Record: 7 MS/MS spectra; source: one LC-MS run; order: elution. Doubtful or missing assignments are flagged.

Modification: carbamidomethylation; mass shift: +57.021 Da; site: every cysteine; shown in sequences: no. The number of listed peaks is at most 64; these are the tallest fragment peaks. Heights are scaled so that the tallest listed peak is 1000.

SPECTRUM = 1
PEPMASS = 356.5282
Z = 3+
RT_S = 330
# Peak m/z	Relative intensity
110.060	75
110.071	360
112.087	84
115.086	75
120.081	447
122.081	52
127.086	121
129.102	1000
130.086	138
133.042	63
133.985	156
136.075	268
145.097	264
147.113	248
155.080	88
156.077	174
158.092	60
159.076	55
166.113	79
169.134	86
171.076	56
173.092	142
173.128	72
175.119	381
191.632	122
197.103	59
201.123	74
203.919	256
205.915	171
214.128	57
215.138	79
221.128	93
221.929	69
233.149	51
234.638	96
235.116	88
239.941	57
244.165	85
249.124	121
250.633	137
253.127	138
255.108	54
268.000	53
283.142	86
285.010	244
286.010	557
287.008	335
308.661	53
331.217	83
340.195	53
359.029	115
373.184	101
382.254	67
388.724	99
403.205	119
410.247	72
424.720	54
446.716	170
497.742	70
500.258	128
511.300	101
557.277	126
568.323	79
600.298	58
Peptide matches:
1. GRPVTGPNNR [90%]
Intensity explained: 16%
Bonds covered: 6 of 9
Residues whose order the peaks leave open: G1-R2, P3-V4
Ion assignments: y1 at 175.119, y4^2+ at 250.633, y4 at 500.258, y5 at 557.277, y3 at 403.205, b5 at 511.300, Imm-R-17 at 112.087, b6 at 568.323, b4 at 410.247, a4 at 382.254, y1-17 at 158.092, b2-17 at 197.103, b2 at 214.128

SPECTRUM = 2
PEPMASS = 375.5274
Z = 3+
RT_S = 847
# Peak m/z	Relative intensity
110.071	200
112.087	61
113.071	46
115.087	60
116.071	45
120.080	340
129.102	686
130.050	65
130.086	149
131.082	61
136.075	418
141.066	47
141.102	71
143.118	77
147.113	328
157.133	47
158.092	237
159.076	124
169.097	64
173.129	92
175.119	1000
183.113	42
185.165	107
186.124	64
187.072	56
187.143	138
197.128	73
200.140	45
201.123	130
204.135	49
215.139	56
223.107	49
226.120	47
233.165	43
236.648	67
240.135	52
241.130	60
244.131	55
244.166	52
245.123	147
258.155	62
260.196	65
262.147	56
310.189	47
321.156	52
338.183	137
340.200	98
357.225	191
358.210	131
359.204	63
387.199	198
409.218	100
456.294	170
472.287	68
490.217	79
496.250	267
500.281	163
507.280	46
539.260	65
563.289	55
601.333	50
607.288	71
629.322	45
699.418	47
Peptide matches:
1. TRELESAYR [99%]
Intensity explained: 39%
Bonds covered: 7 of 8
Residues whose order the peaks leave open: T1-R2
Ion assignments: y1 at 175.119, Imm-Y at 136.075, y4 at 496.250, y1-17 at 158.092, b3 at 387.199, b4 at 500.281, y2 at 338.183, y3 at 409.218, y5-18 at 607.288, a4 at 472.287, a3 at 359.204, b2 at 258.155, Imm-R-17 at 112.087, b2-17 at 241.130, y2-17 at 321.156, a5 at 601.333, b5 at 629.322

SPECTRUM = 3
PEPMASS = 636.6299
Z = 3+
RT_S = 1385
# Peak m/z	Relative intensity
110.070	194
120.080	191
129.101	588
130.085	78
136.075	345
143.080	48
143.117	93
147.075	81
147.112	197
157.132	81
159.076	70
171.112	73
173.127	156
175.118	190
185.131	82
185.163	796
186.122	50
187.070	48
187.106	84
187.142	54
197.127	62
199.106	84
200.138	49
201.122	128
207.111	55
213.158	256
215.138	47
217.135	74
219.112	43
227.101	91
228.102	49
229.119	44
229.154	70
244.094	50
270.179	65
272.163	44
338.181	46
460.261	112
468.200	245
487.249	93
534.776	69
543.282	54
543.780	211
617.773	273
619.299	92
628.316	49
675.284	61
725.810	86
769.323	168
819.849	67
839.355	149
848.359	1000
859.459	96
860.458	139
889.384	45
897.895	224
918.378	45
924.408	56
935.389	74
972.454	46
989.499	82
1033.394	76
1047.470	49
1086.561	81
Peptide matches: unassigned

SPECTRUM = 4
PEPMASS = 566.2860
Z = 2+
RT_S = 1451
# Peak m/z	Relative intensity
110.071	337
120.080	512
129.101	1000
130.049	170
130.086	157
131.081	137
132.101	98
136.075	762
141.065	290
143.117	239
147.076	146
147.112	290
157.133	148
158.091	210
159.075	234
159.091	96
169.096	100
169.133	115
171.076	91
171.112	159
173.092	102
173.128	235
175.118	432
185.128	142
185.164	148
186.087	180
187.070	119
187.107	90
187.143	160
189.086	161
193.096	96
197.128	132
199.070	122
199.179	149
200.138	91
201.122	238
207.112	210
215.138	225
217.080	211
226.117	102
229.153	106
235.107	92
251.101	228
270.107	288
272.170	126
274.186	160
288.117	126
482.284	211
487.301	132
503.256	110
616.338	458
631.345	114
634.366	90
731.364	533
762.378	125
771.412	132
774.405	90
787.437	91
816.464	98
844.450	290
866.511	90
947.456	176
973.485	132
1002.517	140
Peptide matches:
1. ASEIDEALQR [95%]
Intensity explained: 26%
Bonds covered: 6 of 9
Residues whose order the peaks leave open: A1-S2, A7-Q9
Ion assignments: y6 at 731.364, y5 at 616.338, y1 at 175.118, b2-18 at 141.065, y7 at 844.450, b3-18 at 270.107, b2 at 159.075, y1-17 at 158.091, a2 at 131.081, y4 at 487.301, y8 at 973.485, b3 at 288.117

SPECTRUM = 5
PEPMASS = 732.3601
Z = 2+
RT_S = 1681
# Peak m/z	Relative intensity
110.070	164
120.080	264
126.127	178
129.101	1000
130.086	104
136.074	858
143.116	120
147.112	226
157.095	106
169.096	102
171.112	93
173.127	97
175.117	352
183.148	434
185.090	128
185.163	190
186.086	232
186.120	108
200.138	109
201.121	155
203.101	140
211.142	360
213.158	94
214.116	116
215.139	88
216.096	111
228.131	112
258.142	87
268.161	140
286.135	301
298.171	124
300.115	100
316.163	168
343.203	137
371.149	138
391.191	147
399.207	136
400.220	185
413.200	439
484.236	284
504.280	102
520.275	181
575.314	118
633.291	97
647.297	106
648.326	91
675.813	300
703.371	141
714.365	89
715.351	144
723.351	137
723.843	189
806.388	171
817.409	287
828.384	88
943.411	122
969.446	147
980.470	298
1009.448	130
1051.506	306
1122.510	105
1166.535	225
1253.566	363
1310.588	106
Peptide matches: no confident match

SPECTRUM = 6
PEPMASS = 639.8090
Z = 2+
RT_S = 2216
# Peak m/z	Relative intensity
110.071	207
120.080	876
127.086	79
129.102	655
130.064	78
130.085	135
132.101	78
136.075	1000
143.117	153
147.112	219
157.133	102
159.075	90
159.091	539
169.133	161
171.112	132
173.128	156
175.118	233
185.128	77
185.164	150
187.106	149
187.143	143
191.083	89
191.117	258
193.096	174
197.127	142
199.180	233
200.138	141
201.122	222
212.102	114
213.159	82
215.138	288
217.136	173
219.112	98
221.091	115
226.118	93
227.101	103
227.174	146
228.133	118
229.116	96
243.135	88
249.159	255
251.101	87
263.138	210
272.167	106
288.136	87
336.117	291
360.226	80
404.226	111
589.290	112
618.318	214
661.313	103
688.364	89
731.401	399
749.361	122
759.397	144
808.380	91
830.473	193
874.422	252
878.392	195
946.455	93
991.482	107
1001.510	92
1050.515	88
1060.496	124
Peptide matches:
1. VGMIEMDLASGR [75%]
Ion assignments: a2 at 129.102, y1 at 175.118, y6 at 618.318, y8 at 878.392, y7 at 749.361, y9 at 991.482, b3 at 288.136

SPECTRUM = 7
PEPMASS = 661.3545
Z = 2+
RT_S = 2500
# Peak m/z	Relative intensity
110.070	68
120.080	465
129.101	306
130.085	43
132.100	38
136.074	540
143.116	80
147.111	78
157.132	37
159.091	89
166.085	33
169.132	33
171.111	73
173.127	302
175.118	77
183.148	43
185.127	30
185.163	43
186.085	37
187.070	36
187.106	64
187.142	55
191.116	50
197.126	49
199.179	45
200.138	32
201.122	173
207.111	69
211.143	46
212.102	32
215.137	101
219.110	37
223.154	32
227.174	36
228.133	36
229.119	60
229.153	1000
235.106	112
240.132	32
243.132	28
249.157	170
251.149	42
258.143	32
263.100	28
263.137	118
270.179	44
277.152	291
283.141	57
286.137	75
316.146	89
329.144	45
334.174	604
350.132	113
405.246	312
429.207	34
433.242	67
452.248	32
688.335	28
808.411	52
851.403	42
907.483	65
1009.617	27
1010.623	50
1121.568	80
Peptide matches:
1. SIDVVNELGFTK [80%]
Ion assignments: Imm-F at 120.080, y1-18 at 129.101, a2 at 173.127, b2 at 201.122, b3 at 316.146, y10 at 1121.568, y1 at 147.111, y8 at 907.483, y7 at 808.411, y1-17 at 130.085, y4 at 452.248

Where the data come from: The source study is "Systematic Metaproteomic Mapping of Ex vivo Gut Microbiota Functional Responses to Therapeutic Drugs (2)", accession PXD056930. The study tests how 312 therapeutic compounds affect the metaproteomes of six ex vivo cultured human gut microbiota, looking at functional redundancy and antimicrobial resistance proteins. This deposit holds two label-free runs from the drug-screen plates. Ex vivo fecal microbiota cultured with drugs; proteins trypsin-digested; label-free nanoLC-MS/MS on C18 tip column, 1 h gradient, Orbitrap Exploris 480, DDA top-15 HCD. The sample: organism: human gut metagenome; material: feces (ex vivo cultured gut microbiota). Digest: trypsin. Setup: Orbitrap Exploris 480, HCD.